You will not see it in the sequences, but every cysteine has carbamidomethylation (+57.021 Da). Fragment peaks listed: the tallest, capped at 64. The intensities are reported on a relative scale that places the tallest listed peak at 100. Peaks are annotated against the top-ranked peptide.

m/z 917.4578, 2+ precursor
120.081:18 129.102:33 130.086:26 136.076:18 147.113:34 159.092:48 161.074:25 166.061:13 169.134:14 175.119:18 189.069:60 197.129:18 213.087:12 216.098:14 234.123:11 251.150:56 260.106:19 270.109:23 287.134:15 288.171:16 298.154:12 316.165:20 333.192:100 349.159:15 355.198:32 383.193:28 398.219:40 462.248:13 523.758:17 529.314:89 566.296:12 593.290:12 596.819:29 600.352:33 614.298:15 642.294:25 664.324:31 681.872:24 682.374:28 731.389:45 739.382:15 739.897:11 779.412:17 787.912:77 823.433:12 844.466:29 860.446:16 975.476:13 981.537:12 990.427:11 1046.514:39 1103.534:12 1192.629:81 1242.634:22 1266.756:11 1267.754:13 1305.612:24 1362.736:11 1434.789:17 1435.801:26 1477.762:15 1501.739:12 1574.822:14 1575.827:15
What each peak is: 147.113: y1 | 333.192: y2 | 529.314: y4 | 600.352: y5 | 731.389: y6 | 844.466: y7 | 981.537: y8 | 1192.629: y10 | 596.819: y10²⁺ | 1362.736: y12 | 681.872: y12²⁺ | 1477.762: y13 | 739.382: y13²⁺ | 1574.822: y14 | 787.912: y14²⁺ | 823.433: y15²⁺ | 189.069: b2 | 260.106: b3 | 642.294: b7 | 1103.534: b11 | 1305.612: b13 | 1501.739: b15 | 129.102: y1-H2O | 130.086: y1-NH3 | 316.165: y2-NH3 | 161.074: a2 | 614.298: a7 | 169.134: internal-PV-CO | 197.129: internal-PV | 213.087: internal-PN[Deamidated] | 251.150: internal-HI | 270.109: internal-PN[Deamidated]G | 383.193: internal-PN[Deamidated]GL | 462.248: internal-LPNH | 593.290: internal-PNHIM | 664.324: internal-PNHIMA | 159.092: Imm-W | 682.374: y12²⁺ M+1 | 1575.827: y14 M+1
Candidate sequences:
1) GMAPN[Deamidated]GLPNHIMAPVWK - almost certain
Theoretical neutral mass: 1832.9066 Da; Bonds covered: 12 of 16; Source protein: General transcription factor 3C polypeptide 2 (GTF3C2, Q8WUA4); Location: 293-309; Taxon: Homo sapiens; Observed mass: 1832.901 Da; Order taken from the database: G1-M2, G6-L7, P8-N9, P14-V15

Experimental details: The specimen is from Homo sapiens. Conditions of this sample: run type: fraction series; strain: HEK293; material: cells; dose: 250 µg peptide; fraction: 06. Proteolysis was carried out with trypsin. Fragmentation: HCD.